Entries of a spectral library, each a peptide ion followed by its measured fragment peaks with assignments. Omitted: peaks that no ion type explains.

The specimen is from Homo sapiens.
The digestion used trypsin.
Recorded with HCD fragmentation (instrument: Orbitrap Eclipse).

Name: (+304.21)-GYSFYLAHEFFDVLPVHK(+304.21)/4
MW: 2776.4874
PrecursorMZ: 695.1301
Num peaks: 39
110.071 100 immonium H
120.080 46 immonium F
136.075 59 immonium Y
169.133 11 PV-CO internal
181.108 5 AH-CO internal
197.128 20 PV internal
209.103 13 AH internal
239.113 7 HE-CO internal
249.098 6 HE-H2O internal
263.102 7 FD internal
267.108 22 HE internal
294.693 55 y2++
305.214 20 whole tag
334.188 5 PVH internal
338.145 14 AHE internal
362.236 5 b1+
392.754 12 y4++
410.170 11 FFD internal
451.320 82 y1+
525.298 11 b2+
539.214 6 EFFD internal
584.335 5 a3+
588.379 67 y2+
594.321 11 b3-H2O+
612.331 30 b3+
622.325 19 b8++
686.846 36 b9++
687.448 16 y3+
731.404 16 a4+
741.390 6 b4-H2O+
759.400 65 b4+
784.500 38 y4+
833.916 6 b11++
891.428 32 b12++
891.929 58 b12++ iso1
894.469 14 a5+
922.463 54 b5+
1035.547 35 b6+
1106.583 53 b7+
Chance of being right: 0.99